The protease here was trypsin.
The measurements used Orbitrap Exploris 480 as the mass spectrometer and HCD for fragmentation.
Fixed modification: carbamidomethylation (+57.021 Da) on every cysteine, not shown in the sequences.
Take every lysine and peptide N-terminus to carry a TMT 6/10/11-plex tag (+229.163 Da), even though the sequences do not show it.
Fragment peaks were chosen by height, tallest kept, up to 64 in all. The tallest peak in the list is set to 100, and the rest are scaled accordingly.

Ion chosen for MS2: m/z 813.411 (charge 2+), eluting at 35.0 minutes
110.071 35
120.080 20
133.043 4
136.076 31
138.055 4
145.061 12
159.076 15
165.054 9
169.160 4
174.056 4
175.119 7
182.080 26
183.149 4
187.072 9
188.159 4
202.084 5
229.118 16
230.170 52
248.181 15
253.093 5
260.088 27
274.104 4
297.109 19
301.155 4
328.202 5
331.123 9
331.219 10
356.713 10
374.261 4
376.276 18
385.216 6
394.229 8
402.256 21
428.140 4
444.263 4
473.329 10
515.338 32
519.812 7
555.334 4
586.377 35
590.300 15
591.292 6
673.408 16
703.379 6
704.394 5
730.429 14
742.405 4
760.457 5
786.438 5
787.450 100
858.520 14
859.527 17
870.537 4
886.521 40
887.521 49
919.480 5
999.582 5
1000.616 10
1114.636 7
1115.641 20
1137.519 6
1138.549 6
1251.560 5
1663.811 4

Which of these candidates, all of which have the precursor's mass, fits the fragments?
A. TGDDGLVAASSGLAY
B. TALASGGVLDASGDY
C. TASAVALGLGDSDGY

B fits best.

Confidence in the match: secure
Peak labels: Y immonium 136.08; y1 182.08; SGG internal 202.08; intact tag 230.17; SGD internal 260.09; DAS internal 274.10; y2 297.11; DASG internal 331.12; b1 331.22; a2 374.26; b2 402.26; b3 515.34; b4 586.38; b5 673.41; b6 730.43; b7 787.45; a8 858.52; b8 886.52; b10 1114.64